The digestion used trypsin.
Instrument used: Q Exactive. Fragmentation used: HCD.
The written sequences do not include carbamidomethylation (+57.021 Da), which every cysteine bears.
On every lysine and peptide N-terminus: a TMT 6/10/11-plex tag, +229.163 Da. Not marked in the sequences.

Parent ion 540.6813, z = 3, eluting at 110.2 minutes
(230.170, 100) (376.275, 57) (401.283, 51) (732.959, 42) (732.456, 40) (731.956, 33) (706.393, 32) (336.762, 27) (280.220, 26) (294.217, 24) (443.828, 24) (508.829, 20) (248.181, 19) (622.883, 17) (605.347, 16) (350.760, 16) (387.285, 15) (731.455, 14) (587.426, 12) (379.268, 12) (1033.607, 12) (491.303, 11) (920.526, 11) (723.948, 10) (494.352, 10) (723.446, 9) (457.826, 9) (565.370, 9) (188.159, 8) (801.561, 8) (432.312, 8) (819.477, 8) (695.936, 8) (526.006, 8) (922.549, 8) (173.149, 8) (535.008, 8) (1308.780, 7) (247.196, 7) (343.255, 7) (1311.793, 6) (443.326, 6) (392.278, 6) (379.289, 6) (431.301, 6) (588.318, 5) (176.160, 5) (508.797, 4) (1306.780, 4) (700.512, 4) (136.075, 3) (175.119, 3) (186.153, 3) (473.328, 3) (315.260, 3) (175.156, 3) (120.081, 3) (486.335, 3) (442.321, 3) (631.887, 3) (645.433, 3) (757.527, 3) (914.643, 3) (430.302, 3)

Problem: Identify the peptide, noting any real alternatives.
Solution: KITITNDK (confidence 0.99)

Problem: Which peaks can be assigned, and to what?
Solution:
- 230.170: intact tag
- 376.275: y1
- 401.283: b3^2+
- 706.393: y4
- 294.217: b1^2+
- 622.883: b7^2+
- 605.347: y3
- 350.760: b2^2+
- 587.426: b1
- 1033.607: y7
- 491.303: y2
- 920.526: y6
- 457.826: b4^2+
- 565.370: b6^2+
- 801.561: b3
- 819.477: y5
- 535.008: prec-17^3+
- 392.278: b3-18^2+
- 588.318: y3-17
- 508.797: y7-17^2+
- 700.512: b2
- 914.643: b4

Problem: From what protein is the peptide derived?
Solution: Heat shock-related 70 kDa protein 2 (HSPA2, P54652), residues 503 to 510 (other genes whose proteins hold it: 4).

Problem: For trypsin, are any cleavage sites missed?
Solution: The chain stayed uncut after K1, which makes 1.

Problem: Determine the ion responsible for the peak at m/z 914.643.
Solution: Peak at m/z 914.643, assigned b4: the first 4 residues (KITI), charge 1+.

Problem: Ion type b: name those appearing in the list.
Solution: b1, b2, b3, b4, b6 and b7.